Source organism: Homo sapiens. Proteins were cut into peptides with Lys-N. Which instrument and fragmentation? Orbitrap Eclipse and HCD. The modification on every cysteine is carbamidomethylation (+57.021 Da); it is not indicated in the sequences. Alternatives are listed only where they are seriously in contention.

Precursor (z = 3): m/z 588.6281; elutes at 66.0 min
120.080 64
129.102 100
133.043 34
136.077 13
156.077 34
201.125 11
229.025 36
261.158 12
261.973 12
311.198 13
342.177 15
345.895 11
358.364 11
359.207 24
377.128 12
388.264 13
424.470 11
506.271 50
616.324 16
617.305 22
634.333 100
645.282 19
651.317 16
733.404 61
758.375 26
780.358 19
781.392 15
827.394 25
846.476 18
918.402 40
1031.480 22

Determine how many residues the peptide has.
Length: 15 residues.

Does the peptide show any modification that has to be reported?
No.

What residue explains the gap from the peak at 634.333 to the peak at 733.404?
The gap comes to 99.071. The residue that fits is valine (V), residue mass 99.068.

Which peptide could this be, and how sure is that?
KQEDGSLCLVQFPSR
Probability: 0.99
Could also be: nothing close

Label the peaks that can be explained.
b2-H2O++ 120.080, Imm-C(cam) 133.043, SL internal 201.125, y3-NH3 342.177, y3 359.207, y4 506.271, y5-H2O 616.324, y5-NH3 617.305, y5 634.333, b6 645.282, y6 733.404, b7 758.375, y7 846.476, b8 918.402, b9 1031.480

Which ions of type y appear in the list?
y3, y4, y5, y6 and y7.

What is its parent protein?
Signal recognition particle 19 kDa protein (SRP19, P09132), residues 87 to 101.

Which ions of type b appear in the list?
b6, b7, b8 and b9.